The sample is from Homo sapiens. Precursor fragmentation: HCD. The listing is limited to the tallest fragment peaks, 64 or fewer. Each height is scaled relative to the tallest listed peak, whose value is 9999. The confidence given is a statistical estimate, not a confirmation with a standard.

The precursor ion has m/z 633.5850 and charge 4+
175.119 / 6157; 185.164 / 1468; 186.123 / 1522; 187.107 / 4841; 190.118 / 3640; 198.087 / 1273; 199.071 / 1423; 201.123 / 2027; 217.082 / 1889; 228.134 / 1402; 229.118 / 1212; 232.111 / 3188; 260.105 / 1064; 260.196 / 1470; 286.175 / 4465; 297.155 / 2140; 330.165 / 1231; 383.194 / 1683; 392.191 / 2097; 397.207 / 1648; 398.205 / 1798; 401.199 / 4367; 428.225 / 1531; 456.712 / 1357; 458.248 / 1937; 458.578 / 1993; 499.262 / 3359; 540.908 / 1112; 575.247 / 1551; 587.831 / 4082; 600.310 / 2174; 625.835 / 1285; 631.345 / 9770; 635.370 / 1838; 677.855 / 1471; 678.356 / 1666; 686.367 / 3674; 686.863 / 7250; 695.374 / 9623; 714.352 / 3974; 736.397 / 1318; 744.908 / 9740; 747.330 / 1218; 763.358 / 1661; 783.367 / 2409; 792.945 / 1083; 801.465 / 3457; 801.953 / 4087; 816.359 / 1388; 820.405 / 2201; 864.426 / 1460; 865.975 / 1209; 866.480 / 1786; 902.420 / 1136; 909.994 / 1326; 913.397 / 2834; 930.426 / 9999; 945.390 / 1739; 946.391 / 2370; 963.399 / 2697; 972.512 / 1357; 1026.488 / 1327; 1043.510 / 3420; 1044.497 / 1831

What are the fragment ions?
175.119  y1
186.123  int(GK)
199.071  int(SE-H2O)
201.123  int(IS)
217.082  int(SE)
228.134  int(VQ)
229.118  int(EV)
330.165  int(SEL)
392.191  b7-H2O++
401.199  b7++
428.225  b3
456.712  b8-H2O++
499.262  b4
587.831  y10++
600.310  b5
631.345  y11++
678.356  y18+++
686.367  y12-H2O++
686.863  y12-NH3++
695.374  y12++
714.352  b6
736.397  y13-NH3++
744.908  y13++
783.367  b7-H2O
792.945  y14-NH3++
865.975  y15++
866.480  y15++ iso1
913.397  b8-NH3
930.426  b8
972.512  y8-NH3
1026.488  b9-NH3
1043.510  b9

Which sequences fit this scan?
[Carbamyl]-REVATNSELVQSGKSEISELRR - near certain, 99%